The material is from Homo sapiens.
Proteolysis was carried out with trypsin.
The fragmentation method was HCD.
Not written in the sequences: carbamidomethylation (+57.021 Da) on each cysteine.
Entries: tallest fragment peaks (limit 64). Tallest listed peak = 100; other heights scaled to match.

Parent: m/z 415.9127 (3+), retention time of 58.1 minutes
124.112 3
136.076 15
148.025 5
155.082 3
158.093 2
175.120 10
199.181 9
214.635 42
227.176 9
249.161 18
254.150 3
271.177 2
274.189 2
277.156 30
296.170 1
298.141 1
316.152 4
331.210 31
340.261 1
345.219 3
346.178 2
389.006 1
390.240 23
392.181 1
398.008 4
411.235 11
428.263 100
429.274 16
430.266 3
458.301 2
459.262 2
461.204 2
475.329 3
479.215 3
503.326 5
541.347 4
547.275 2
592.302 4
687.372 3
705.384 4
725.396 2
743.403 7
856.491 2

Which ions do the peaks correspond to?
175.120: y1, 274.189: y2, 331.210: y3, 428.263: y4, 214.635: y4++, 541.347: y5, 271.177: y5++, 743.403: y7, 856.491: y8, 277.156: b2, 390.240: b3, 503.326: b4, 705.384: b6, 158.093: y1-NH3, 411.235: y4-NH3, 725.396: y7-H2O, 687.372: b6-H2O, 249.161: a2, 475.329: a4, 155.082: internal PG, 199.181: internal LL-CO, 227.176: internal LL, 254.150: internal PGV, 298.141: internal LSD-H2O, 316.152: internal LSD, 340.261: internal LLL, 136.076: imm(Y)

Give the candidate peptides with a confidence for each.
YLLLSDLPGVR
Posterior probability: 99%

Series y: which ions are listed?
y1, y2, y3, y4, y5, y7 and y8.

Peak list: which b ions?
b2, b3, b4 and b6.